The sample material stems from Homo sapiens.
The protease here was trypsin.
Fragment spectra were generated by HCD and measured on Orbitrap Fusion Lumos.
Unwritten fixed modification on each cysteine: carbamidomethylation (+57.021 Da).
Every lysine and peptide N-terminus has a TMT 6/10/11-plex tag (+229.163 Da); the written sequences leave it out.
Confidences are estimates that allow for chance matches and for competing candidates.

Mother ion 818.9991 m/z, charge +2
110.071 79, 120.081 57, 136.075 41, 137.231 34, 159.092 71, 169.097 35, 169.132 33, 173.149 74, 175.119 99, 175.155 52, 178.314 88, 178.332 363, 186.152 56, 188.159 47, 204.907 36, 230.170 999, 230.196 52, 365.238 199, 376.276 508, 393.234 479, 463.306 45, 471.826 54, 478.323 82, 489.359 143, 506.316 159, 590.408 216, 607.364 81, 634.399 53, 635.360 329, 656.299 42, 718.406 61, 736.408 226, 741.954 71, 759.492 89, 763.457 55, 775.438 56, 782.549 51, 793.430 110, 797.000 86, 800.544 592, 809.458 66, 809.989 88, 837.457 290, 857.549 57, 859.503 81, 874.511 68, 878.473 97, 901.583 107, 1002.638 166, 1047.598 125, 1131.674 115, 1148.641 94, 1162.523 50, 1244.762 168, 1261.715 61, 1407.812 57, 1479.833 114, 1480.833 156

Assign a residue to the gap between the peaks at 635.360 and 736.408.
The peaks are 101.048 apart, matching threonine (T) with residue mass 101.048.

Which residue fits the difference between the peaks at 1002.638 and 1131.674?
Here the gap is 129.036, a match for glutamate (E) with its residue mass of 129.043.

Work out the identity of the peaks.
y1 = 376.28 | y2 = 489.36 | y3 = 590.41 | y5 = 800.54 | y6 = 901.58 | y7 = 1002.64 | y8 = 1131.67 | y9 = 1244.76 | b1 = 393.23 | b2 = 506.32 | b3 = 635.36 | b4 = 736.41 | b5 = 837.46 | b7 = 1047.60 | b8 = 1148.64 | b9 = 1261.72 | a1 = 365.24 | a2 = 478.32 | a3 = 607.36 | a5 = 809.46 | prec-H2O^2 = 809.99 | imm. Y = 136.08 | tag ion = 230.17

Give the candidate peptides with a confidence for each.
YIETTPLTIK [very high]

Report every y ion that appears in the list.
y1, y2, y3, y5, y6, y7, y8 and y9.

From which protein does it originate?
Zinc finger protein 638 (ZNF638, Q14966), residues 731 to 740.

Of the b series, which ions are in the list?
b1, b2, b3, b4, b5, b7, b8 and b9.